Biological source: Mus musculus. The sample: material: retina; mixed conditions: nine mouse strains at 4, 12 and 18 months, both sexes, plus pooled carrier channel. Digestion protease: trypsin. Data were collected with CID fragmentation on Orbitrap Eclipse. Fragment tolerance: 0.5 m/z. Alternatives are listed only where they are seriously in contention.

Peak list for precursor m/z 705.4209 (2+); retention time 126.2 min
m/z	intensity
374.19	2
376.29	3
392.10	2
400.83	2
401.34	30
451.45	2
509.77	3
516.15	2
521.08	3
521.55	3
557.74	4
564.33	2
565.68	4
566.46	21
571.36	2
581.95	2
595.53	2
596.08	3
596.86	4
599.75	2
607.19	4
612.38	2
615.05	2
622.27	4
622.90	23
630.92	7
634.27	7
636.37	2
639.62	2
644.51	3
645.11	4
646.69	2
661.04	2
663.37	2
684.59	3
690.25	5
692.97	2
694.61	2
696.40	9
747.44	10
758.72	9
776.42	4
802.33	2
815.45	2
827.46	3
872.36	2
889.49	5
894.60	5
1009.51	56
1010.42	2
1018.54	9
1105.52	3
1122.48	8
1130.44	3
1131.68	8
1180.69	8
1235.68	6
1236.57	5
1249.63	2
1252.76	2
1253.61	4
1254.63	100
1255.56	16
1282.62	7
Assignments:
mz,ion
401.34,y3 +LLR
776.42,y6 +IFD
889.49,y7 +I
1018.54,y8 +E
509.77,y8^2+
634.27,b3 +[TMTpro]-SEI
747.44,b4 +I
894.60,b5 +F
1009.51,b6 +D
1122.48,b7 +L
1235.68,b8 +L
696.40,prec-H2O^2+
1010.42,b6 13C
Call: [TMTpro]-SEIIFDLLR [confident, 99%]
PTMs: a TMTpro tag on the N-terminus
Molecular formula: C59[13C]7H109N13[15N]2O18
Mass error: +1.6 ppm
Organism: Mus musculus